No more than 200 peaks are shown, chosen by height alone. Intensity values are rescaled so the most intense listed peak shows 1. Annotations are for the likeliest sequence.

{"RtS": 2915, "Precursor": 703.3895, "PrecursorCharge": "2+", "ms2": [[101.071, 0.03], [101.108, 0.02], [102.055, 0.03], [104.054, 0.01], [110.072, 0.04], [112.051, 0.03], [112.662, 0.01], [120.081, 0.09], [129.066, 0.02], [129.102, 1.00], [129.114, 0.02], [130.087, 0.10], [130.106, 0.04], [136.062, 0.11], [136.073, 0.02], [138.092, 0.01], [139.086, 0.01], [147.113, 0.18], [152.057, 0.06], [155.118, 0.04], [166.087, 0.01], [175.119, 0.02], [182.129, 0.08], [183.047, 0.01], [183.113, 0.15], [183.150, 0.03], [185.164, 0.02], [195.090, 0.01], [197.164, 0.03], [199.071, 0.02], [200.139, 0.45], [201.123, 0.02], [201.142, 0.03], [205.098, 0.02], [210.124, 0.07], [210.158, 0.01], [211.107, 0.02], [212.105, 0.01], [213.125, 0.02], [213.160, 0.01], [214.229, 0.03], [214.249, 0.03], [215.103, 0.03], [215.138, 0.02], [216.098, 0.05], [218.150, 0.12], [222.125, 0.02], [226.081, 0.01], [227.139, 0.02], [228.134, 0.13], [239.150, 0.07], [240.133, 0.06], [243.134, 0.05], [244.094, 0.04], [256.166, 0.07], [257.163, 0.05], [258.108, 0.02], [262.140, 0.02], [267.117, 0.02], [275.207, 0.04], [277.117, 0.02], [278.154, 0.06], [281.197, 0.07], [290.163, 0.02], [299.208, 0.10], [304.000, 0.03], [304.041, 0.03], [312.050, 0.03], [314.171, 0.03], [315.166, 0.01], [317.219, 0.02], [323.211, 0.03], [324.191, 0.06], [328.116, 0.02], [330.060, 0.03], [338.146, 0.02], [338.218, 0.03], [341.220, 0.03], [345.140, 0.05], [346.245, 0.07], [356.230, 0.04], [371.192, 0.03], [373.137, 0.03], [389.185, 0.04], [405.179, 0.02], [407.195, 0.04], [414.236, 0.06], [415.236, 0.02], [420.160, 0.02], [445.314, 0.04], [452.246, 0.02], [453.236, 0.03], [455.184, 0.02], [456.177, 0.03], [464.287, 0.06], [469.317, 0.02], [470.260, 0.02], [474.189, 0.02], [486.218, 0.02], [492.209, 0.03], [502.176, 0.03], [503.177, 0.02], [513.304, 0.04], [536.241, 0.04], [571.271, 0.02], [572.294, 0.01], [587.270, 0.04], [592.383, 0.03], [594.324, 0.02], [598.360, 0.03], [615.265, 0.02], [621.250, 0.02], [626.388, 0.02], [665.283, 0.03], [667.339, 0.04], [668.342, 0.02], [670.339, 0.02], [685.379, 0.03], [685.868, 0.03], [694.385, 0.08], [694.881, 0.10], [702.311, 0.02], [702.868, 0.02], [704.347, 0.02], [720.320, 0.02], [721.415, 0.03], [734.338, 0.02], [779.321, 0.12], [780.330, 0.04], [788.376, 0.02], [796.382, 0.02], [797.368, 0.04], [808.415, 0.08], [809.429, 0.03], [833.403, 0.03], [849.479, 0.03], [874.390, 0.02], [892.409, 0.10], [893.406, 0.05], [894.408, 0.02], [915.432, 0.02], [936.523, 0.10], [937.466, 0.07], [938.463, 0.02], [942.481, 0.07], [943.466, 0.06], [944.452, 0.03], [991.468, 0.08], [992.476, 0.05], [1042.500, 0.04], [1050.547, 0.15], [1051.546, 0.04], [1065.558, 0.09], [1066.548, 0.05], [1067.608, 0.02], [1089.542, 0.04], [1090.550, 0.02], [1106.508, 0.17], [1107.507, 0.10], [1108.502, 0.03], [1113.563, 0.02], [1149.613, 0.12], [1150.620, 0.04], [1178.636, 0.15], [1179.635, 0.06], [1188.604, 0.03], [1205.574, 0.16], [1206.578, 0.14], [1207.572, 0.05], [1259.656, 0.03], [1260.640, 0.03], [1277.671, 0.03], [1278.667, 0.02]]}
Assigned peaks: y1 = 147.113, y2 = 218.150, y3 = 317.219, y4 = 464.287, y7 = 808.415, y8 = 937.466, y9 = 1050.547, y10 = 1149.613, y11 = 1277.671, b2 = 257.163, b3 = 356.230, b4 = 469.317, b5 = 598.360, b6 = 685.379, b8 = 942.481, b9 = 1089.542, b10 = 1188.604, b11 = 1259.656, y1-H2O = 129.102, y1-NH3 = 130.087, y2-H2O = 200.139, y2-NH3 = 201.123, y3-H2O = 299.208, y11-NH3 = 1260.640, b2-H2O = 239.150, b2-NH3 = 240.133, b3-H2O = 338.218, a1 = 101.108, prec-H2O 2+ = 694.385, prec-NH3 2+ = 694.881, int. QVL = 341.220, int. ESQ = 345.140, int. QEF = 405.179, int. QVLE = 470.260, int. SQEF = 492.209, imm(Q) = 101.071, imm(E) = 102.055, imm(F) = 120.081, y1-H2O isotope = 130.106, y2-H2O isotope = 201.142, y8 isotope = 938.463, y9 isotope = 1051.546, b9 isotope = 1090.550, y10 isotope = 1150.620, y11 isotope = 1278.667
Proposed sequence: KQVLESQEFVAK
Certainty: 0.99
Close rivals: none
Theoretical neutral mass: 1404.7613 Da; Precursor mass error: +2.3 ppm; Bonds covered: 10 of 11; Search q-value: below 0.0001; Stretches of unproven order: Q7-E8

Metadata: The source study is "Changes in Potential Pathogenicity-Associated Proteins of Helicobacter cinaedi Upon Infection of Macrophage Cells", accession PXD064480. Biological source: Helicobacter cinaedi CCUG 18818 = ATCC BAA-847. Experimental condition: strain: ATCC BAA-847. The proteins were cleaved with trypsin. The mass spectrometer used for acquisition was Q Exactive HF.